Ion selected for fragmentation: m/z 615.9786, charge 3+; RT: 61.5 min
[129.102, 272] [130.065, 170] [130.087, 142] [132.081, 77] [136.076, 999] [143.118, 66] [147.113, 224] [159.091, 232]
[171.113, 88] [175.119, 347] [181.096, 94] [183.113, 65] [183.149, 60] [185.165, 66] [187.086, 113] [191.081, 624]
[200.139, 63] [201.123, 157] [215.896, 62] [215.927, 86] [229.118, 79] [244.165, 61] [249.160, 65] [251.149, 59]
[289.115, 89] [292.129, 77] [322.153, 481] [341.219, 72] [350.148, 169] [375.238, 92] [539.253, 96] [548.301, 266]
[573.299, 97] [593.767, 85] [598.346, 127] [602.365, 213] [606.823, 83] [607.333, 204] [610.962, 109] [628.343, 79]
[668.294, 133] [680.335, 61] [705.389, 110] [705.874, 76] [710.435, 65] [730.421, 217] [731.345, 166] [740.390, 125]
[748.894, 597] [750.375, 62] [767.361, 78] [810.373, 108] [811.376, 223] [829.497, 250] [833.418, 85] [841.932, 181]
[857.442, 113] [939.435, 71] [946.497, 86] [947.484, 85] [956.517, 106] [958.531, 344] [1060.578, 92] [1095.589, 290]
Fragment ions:
175.119,y1 +R
375.238,y3 +LS
602.365,y6 +GAV
730.421,y7 +Q
829.497,y8 +V
958.531,y9 +E
1095.589,y10 +H
548.301,y10²⁺
705.389,y13²⁺ +SNI
748.894,y14²⁺ +S
841.932,y15²⁺ +W
350.148,b2 +YW
740.390,y14-NH3²⁺
833.418,y15-NH3²⁺
322.153,a2
143.118,internal AV-CO
171.113,internal AV
183.113,internal LS-H2O
201.123,internal LS
229.118,internal EV
251.149,internal IH
289.115,internal SSN
341.219,internal GAVL
136.076,Y immonium
159.091,W immonium
Call: YWSSNIHEVQGAVLSR
Match confidence: 0.99
Other candidates: none close
Monoisotopic mass: 1844.9169 Da | Matched intensity: 55% | Cleavages seen: 10 of 15 | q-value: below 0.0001 | Species: Mus musculus

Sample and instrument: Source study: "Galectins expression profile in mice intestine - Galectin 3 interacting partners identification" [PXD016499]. The sample derives from Mus musculus. Jejunum enterocyte lysates (Triton X-100/NP40); lactose-agarose pull-down with on-bead trypsin/LysC digestion, or Gal3-His Ni-NTA pull-down, SDS-PAGE band, in-gel digestion, StageTip desalting; nanoLC-MS/MS on Q Exactive HF-X or Orbitrap Fusion. The sample: strain: C57BL/6; material: jejunum enterocytes. Proteins were proteolysed with trypsin. Ion dissociation was performed by HCD.